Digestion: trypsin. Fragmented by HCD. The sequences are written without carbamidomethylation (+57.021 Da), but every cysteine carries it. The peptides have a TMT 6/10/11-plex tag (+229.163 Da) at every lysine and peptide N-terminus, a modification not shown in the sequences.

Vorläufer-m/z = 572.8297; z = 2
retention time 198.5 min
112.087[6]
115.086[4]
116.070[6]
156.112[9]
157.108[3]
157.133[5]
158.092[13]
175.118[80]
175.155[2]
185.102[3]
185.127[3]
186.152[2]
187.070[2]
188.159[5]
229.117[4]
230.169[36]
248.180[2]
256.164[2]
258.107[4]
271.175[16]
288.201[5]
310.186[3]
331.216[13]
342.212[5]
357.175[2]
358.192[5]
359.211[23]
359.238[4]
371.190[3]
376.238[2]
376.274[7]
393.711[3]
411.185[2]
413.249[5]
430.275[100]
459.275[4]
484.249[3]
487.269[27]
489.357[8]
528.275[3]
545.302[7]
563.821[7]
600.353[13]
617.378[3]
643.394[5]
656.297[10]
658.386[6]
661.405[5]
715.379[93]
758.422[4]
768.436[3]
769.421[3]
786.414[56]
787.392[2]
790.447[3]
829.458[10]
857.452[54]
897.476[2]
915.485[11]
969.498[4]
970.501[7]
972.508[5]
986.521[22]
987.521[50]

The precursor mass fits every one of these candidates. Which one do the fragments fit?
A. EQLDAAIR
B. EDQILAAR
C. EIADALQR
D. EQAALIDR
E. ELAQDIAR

A = EQLDAAIR.

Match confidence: 99%
Peak identities:
| m/z | ion |
|---|---|
| 430.275 | y4+ |
| 715.379 | b4+ |
| 175.118 | y1+ |
| 786.414 | b5+ |
| 857.452 | b6+ |
| 230.169 | cleaved tag |
| 487.269 | b2+ |
| 359.211 | b1+ |
| 271.175 | y2-NH3+ |
| 331.216 | a1+ |
| 600.353 | b3+ |
| 158.092 | y1-NH3+ |
| 829.458 | a6+ |
| 563.821 | parent-H2O++ |
| 545.302 | y5+ |
| 658.386 | y6+ |
| 112.087 | imm. R-NH3 |
| 157.133 | int. AI-CO |
| 413.249 | y4-NH3+ |
| 342.212 | y3-NH3+ |
| 288.201 | y2+ |
| 459.275 | a2+ |
| 359.238 | y3+ |
| 258.107 | int. DAA |
| 229.117 | int. LD |
| 758.422 | a5+ |
| 769.421 | y7-NH3+ |
| 185.127 | int. AI |
| 768.436 | y7-H2O+ |
| 157.108 | y1-H2O+ |
| 371.190 | int. LDAA |
| 528.275 | y5-NH3+ |
| 256.164 | int. AAI |
| 187.070 | int. DA |
| 357.175 | int. QLD |